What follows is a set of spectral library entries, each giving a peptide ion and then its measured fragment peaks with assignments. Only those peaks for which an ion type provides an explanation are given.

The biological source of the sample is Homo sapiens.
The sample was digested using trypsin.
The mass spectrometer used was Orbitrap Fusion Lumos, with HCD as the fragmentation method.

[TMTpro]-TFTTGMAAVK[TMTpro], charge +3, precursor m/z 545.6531
mz 120.081, h 4, label imm. F
mz 161.074, h 2, label int(GM-CO)
mz 189.069, h 1, label int(GM)
mz 260.106, h 1, label int(GMA)
mz 275.698, h 2, label y2 2+
mz 305.214, h 4, label whole tag
mz 406.262, h 10, label b1
mz 451.320, h 79, label y1
mz 525.336, h 1, label a2
mz 535.320, h 2, label b2-H2O
mz 550.388, h 45, label y2
mz 553.331, h 15, label b2
mz 621.426, h 27, label y3
mz 636.368, h 6, label b3-H2O
mz 654.378, h 11, label b3
mz 692.463, h 13, label y4
mz 727.430, h 1, label a4
mz 737.414, h 4, label b4-H2O
mz 755.426, h 8, label b4
mz 784.451, h 1, label a5
mz 794.437, h 9, label b5-H2O
mz 812.448, h 100, label b5
mz 823.503, h 2, label y5
mz 915.494, h 5, label a6
mz 943.488, h 17, label b6
mz 1014.526, h 7, label b7
mz 1085.563, h 5, label b8
Confidence: firm, 99%

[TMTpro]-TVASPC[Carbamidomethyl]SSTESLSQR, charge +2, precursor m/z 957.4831
mz 158.092, h 4, label y1-NH3
mz 175.118, h 24, label y1
mz 216.097, h 3, label int(SQ)
mz 286.150, h 7, label y2-NH3
mz 303.177, h 4, label y2
mz 305.214, h 13, label whole tag
mz 373.182, h 10, label y3-NH3
mz 378.267, h 7, label a1
mz 390.208, h 7, label y3
mz 406.262, h 69, label b1
mz 477.335, h 10, label a2
mz 487.320, h 9, label b2-H2O
mz 503.292, h 7, label y4
mz 505.330, h 49, label b2
mz 548.372, h 6, label a3
mz 576.367, h 55, label b3
mz 590.325, h 43, label y5
mz 635.405, h 11, label a4
mz 645.389, h 7, label b4-H2O
mz 663.399, h 75, label b4
mz 719.366, h 6, label y6
mz 820.415, h 9, label y7
mz 907.448, h 12, label y8
mz 920.484, h 9, label b6
mz 948.476, h 62, label p-H2O 2+
mz 994.478, h 16, label y9
mz 1007.513, h 8, label b7
mz 1094.548, h 6, label b8
mz 1154.510, h 9, label y10
mz 1177.580, h 4, label b9-H2O
mz 1195.597, h 5, label b9
mz 1234.541, h 7, label y11-NH3
mz 1251.562, h 100, label y11
mz 1306.631, h 3, label b10-H2O
mz 1320.581, h 5, label y12-H2O
mz 1324.637, h 14, label b10
mz 1338.595, h 71, label y12
mz 1391.626, h 4, label y13-H2O
mz 1393.661, h 3, label b11-H2O
mz 1409.632, h 56, label y13
mz 1411.667, h 9, label b11
mz 1506.745, h 4, label b12-H2O
mz 1508.700, h 42, label y14
mz 1524.757, h 6, label b12
mz 1722.804, h 3, label b14-NH3
Confidence: firm, 99%

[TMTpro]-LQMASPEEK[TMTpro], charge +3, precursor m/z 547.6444
mz 157.097, h 10, label int(SP-CO)
mz 159.076, h 3, label int(AS)
mz 167.081, h 5, label int(SP-H2O)
mz 175.090, h 2, label int(MA-CO)
mz 185.092, h 6, label int(SP)
mz 199.107, h 42, label int(PE-CO)
mz 203.085, h 2, label int(MA)
mz 226.164, h 2, label y1 2+
mz 227.102, h 35, label int(PE)
mz 241.082, h 3, label int(EE-H2O)
mz 259.092, h 2, label int(EE)
mz 272.106, h 3, label int(MAS-H2O)
mz 281.680, h 4, label y2-H2O 2+
mz 290.117, h 3, label int(MAS)
mz 296.124, h 3, label int(SPE-H2O)
mz 305.214, h 18, label whole tag
mz 314.134, h 6, label int(SPE)
mz 346.201, h 2, label y3-H2O 2+
mz 356.145, h 11, label int(PEE)
mz 390.304, h 12, label a1
mz 394.727, h 15, label y4-H2O 2+
mz 403.733, h 77, label y4 2+
mz 418.299, h 58, label b1
mz 447.249, h 7, label y5 2+
mz 451.320, h 68, label y1
mz 518.362, h 7, label a2
mz 562.352, h 14, label y2-H2O
mz 580.362, h 100, label y2
mz 649.403, h 14, label a3
mz 660.370, h 4, label b3-NH3
mz 677.397, h 100, label b3
mz 691.394, h 22, label y3-H2O
mz 709.405, h 74, label y3
mz 720.440, h 10, label a4
mz 731.405, h 2, label b4-NH3
mz 748.434, h 60, label b4
mz 788.446, h 3, label y4-H2O
mz 806.457, h 73, label y4
mz 817.456, h 21, label b5-H2O
mz 835.466, h 51, label b5
mz 875.479, h 2, label y5-H2O
mz 893.489, h 12, label y5
mz 964.527, h 2, label y6
Confidence: firm, 99%